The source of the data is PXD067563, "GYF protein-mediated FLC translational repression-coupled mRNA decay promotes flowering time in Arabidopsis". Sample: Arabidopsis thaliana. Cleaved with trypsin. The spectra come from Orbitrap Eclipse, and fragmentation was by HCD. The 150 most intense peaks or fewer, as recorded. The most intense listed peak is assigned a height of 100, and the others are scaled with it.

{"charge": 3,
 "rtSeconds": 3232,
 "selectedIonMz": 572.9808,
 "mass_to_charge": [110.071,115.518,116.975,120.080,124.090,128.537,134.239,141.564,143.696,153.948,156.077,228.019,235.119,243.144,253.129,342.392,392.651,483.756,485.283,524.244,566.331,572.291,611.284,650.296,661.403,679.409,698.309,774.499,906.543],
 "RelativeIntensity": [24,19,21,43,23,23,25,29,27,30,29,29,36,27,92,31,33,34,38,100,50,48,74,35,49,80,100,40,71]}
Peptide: IHTITILNLSSPSSPH (prob. 99%)
PTMs: none
Formula: C76H125N21O24
Monoisotopic mass: 1715.9206 Da
Precursor mass error: -0.0 ppm
Intensity explained: 56%
Bonds covered: 8 of 15
Measured neutral mass: 1715.921 Da
Peptide ends: one end was not made by the enzyme
What each peak is: Imm-H (110.07), y_1 (156.08), y_2-H2O (235.12), y_2 (253.13), y_5 (524.24), b_5 (566.33), y_6 (611.28), b_6-H2O (661.40), b_6 (679.41), y_7 (698.31), b_8 (906.54)